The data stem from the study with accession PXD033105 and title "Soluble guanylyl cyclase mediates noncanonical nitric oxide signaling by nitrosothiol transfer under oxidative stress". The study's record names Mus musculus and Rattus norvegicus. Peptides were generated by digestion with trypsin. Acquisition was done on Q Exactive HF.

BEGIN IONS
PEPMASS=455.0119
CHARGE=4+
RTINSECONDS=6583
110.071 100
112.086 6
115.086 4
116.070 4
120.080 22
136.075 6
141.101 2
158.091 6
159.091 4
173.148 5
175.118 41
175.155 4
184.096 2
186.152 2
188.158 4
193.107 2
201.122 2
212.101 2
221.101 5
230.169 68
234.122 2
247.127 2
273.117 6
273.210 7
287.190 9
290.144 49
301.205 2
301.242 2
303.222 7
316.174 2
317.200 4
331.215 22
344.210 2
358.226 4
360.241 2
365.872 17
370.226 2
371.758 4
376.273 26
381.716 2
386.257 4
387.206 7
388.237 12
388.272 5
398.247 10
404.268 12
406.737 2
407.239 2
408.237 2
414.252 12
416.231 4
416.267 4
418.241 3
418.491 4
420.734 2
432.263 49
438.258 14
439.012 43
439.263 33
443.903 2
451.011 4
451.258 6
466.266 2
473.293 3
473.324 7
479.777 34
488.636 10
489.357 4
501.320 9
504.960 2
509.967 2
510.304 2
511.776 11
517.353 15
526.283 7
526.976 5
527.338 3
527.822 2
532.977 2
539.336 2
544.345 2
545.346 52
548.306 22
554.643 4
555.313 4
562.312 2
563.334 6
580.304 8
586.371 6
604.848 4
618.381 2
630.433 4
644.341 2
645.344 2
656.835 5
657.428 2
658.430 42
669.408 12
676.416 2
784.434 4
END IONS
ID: (tmt)-TTLLHM(ox)LK(tmt)DDR, 99%
Elemental formula: C73[13C]8H139N19[15N]2O23S
Calculated mass: 1816.0282 Da
Precursor error: -5.4 ppm
Measured neutral mass: 1816.018 Da
Peak labels:
| m/z | ion |
|---|---|
| 175.118 | y1 |
| 290.144 | y2 |
| 381.716 | y4++ |
| 438.258 | y5++ |
| 511.776 | y6++ |
| 580.304 | y7++ |
| 387.206 | y7+++ |
| 331.215 | b1 |
| 432.263 | b2 |
| 545.346 | b3 |
| 658.430 | b4 |
| 398.247 | b5++ |
| 509.967 | b9+++ |
| 548.306 | b10+++ |
| 158.091 | y1-NH3 |
| 273.117 | y2-NH3 |
| 479.777 | y6-CH4SO++ |
| 414.252 | b2-H2O |
| 527.338 | b3-H2O |
| 303.222 | a1 |
| 404.268 | a2 |
| 517.353 | a3 |
| 630.433 | a4 |
| 439.012 | precursor-CH4SO++++ |
| 473.293 | int K(tmt)D |
| 586.371 | int LK(tmt)D |
| 618.381 | int M(ox)LK(tmt) |
| 110.071 | imm. H |
| 112.086 | imm. R-NH3 |
| 230.169 | intact tag |
| 439.263 | precursor-CH4SO++++ isotope |
| 510.304 | b9+++ isotope |